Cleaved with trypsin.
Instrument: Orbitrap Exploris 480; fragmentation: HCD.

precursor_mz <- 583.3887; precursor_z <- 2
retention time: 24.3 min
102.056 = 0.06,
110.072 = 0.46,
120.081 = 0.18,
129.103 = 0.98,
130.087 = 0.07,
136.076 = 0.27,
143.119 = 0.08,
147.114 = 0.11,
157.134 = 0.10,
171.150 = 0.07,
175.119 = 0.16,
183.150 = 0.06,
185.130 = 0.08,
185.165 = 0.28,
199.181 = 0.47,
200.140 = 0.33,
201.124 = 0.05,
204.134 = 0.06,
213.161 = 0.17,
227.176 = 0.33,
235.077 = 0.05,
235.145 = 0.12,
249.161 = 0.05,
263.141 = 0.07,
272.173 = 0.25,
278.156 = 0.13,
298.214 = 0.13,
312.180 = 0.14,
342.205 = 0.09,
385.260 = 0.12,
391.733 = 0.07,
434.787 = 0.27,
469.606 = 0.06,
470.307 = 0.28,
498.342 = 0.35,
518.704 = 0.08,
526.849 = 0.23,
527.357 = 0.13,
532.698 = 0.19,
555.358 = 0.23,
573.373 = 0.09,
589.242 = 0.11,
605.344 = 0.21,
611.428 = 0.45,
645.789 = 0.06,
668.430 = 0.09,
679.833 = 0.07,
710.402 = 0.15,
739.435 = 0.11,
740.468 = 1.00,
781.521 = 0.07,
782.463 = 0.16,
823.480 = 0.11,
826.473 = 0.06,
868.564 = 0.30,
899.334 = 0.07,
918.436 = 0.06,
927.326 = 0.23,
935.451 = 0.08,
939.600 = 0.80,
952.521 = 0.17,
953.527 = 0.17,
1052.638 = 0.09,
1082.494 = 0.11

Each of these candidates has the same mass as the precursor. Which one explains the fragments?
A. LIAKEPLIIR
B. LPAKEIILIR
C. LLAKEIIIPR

C; LLAKEIIIPR.

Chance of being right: 0.99
Fragment annotation: 740.468 -> y6; 939.600 -> y8; 199.181 -> a2; 611.428 -> y5; 498.342 -> y4; 200.140 -> internal-AK; 227.176 -> b2; 868.564 -> y7; 470.307 -> y8 2+; 434.787 -> y7 2+; 272.173 -> y2; 555.358 -> b5; 526.849 -> y9 2+; 175.119 -> y1; 298.214 -> b3; 527.357 -> a5; 385.260 -> y3; 157.134 -> internal-LA-CO; 668.430 -> b6; 185.130 -> internal-LA; 781.521 -> b7; 102.056 -> immonium E